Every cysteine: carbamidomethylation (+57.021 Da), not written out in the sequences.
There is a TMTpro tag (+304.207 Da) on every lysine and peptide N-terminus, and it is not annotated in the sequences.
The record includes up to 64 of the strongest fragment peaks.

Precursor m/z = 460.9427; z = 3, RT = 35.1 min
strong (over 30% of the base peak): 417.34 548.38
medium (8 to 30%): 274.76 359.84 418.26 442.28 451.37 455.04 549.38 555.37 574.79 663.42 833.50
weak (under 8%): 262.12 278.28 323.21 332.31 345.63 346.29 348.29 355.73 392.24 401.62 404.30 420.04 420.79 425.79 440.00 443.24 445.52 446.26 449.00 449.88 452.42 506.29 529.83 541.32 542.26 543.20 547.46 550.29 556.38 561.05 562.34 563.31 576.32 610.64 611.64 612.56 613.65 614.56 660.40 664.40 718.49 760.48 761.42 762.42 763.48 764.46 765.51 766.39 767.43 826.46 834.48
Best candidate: GWSTPPK [leaning]
Neutral mass: 1379.806 Da
Peak identities:
ion	m/z
y1 +K	451.37
b4-H2O++	359.84
y2++ or b2++	274.76
y5++ or b5++	417.34
y2 or b2	548.38
y5 or b5	833.50
prec-H2O+++	455.04

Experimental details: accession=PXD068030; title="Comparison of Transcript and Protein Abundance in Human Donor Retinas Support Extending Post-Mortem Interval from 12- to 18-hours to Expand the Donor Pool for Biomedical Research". Sample from Homo sapiens. Sample details: material: retina (macular punch inferior to fovea); mixed in multiplex: post-mortem interval 12 h and 18 h, 7 donors; fraction: high pH fraction 25% acetonitrile. enzyme=trypsin. The peptide ions were fragmented by CID; the mass spectrometer was Orbitrap Eclipse. Fragment masses are of low resolution, good to about 0.5 m/z.